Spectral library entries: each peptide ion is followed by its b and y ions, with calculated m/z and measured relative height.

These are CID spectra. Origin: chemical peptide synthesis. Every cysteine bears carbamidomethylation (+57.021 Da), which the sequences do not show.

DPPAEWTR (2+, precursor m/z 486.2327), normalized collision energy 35
175.119   2 (y1)
213.087   22 (b2)
276.167   1 (y2)
310.140   8 (b3)
380.193   69 (y6++)
381.177   7 (b4)
428.719   68 (y7++)
462.246   13 (y3)
510.219   10 (b5)
591.289   10 (y4)
662.326   13 (y5)
759.378   100 (y6)

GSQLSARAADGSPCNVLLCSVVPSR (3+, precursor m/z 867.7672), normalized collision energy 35
359.204   33 (y3)
458.272   18 (y4)
459.247   4 (y8++)
557.341   3 (y5)
644.373   6 (y6)
679.810   1 (b14++)
736.831   3 (b15++)
750.887   14 (y13++)
771.411   2 (b8)
786.365   16 (b16++)
794.403   2 (y14++)
804.403   14 (y7)
822.913   3 (y15++)
842.448   9 (b9)
899.449   9 (b18++)
917.487   7 (y8)
957.475   4 (b10)
979.465   8 (b19++)
1014.496   3 (b11)
1022.981   3 (b20++)
1030.571   11 (y9)
1065.033   5 (y20++)
1072.515   24 (b21++)
1101.528   7 (b12)
1108.549   2 (y21++)
1122.049   100 (b22++)
1170.575   2 (b23++)
1214.091   2 (b24++)
1243.683   1 (y11)
1500.766   1 (y13)

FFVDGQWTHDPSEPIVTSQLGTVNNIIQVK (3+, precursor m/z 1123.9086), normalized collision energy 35
357.729   5 (y6++)
374.240   10 (y3)
394.213   1 (b3)
414.751   2 (y7++)
487.324   17 (y4)
509.239   2 (b4)
559.756   1 (b9++)
566.261   2 (b5)
600.408   10 (y5)
617.270   4 (b10++)
663.891   1 (y12++)
665.796   2 (b11++)
694.320   5 (b6)
707.407   2 (y13++)
714.451   9 (y6)
757.930   8 (y14++)
773.833   3 (b13++)
807.465   6 (y15++)
822.360   7 (b14++)
828.494   100 (y7)
864.007   4 (y16++)
878.902   7 (b15++)
880.399   5 (b7)
912.533   14 (y17++)
927.562   22 (y8)
928.436   28 (b16++)
977.054   4 (y18++)
978.960   11 (b17++)
981.446   6 (b8)
1020.570   4 (y19++)
1022.476   15 (b18++)
1028.610   30 (y9)
1069.097   24 (y20++)
1085.631   95 (y10)
1086.505   100 (b19++)
1143.047   48 (b20++)
1171.558   20 (b21++)
1195.140   3 (y22++)
1198.715   31 (y11)
1222.082   6 (b22++)
1233.532   10 (b10)
1245.664   9 (y23++)
1271.616   53 (b23++)
1326.774   11 (y12)
1328.638   14 (b24++)
1330.585   8 (b11)
1338.703   4 (y24++)
1385.659   6 (b25++)
1402.733   4 (y25++)
1413.806   11 (y13)
1417.617   7 (b12)
1431.243   4 (y26++)
1442.201   6 (b26++)
1488.757   3 (y27++)
1498.743   39 (b27++)
1514.854   14 (y14)
1538.291   4 (y28++)
1546.660   28 (b13)
1562.772   26 (b28++)
1613.922   56 (y15)
1643.713   3 (b14)
1727.006   1 (y16)
1756.797   5 (b15)
1855.865   5 (b16)
1956.913   2 (b17)

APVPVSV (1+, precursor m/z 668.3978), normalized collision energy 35
205.118   2 (y2)
268.166   4 (b3)
304.187   1 (y3)
365.218   6 (b4)
401.239   100 (y4)
464.287   12 (b5)
500.308   10 (y5)
551.319   14 (b6)
597.361   2 (y6)

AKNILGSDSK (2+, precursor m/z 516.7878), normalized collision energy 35
200.139   19 (b2)
234.145   46 (y2)
270.679   2 (b5++)
314.182   8 (b3)
342.706   2 (b7++)
349.172   3 (y3)
400.219   2 (b8++)
417.222   1 (y8++)
427.266   20 (b4)
436.204   8 (y4)
443.735   2 (b9++)
481.269   14 (y9++)
493.225   62 (y5)
540.350   18 (b5)
597.372   6 (b6)
606.309   54 (y6)
684.404   4 (b7)
719.393   26 (y7)
799.431   89 (b8)
833.436   100 (y8)
886.463   4 (b9)

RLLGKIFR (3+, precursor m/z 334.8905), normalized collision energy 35
175.119   9 (y1)
218.139   31 (y3++)
270.192   12 (b2)
282.187   8 (y4++)
284.700   7 (b5++)
310.698   9 (y5++)
322.187   100 (y2)
341.242   24 (b6++)
367.240   3 (y6++)
383.277   27 (b3)
414.776   4 (b7++)
423.782   11 (y7++)
435.271   89 (y3)
440.298   64 (b4)
563.366   2 (y4)
568.393   39 (b5)
620.388   4 (y5)

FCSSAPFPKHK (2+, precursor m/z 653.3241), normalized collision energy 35
284.172   16 (y2)
308.106   25 (b2)
377.224   5 (y6++)
395.138   8 (b3)
412.267   5 (y3)
412.742   5 (y7++)
482.170   7 (b4)
499.775   8 (y9++)
509.319   52 (y4)
511.742   20 (b9++)
553.208   20 (b5)
580.271   28 (b10++)
753.441   100 (y6)
797.329   18 (b7)
824.478   20 (y7)
894.381   3 (b8)
911.510   20 (y8)
998.542   57 (y9)
1022.476   18 (b9)
1158.572   5 (y10)
1159.535   8 (b10)

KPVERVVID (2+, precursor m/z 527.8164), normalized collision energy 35
226.155   5 (b2)
247.129   7 (y2)
325.223   2 (b3)
346.197   2 (y3)
355.221   2 (b6++)
404.756   34 (b7++)
445.266   1 (y4)
454.266   6 (b4)
461.298   100 (b8++)
463.769   45 (y8++)
601.367   7 (y5)
610.367   4 (b5)
709.436   4 (b6)
730.409   15 (y6)
808.504   12 (b7)
829.478   24 (y7)
921.588   1 (b8)
926.531   92 (y8)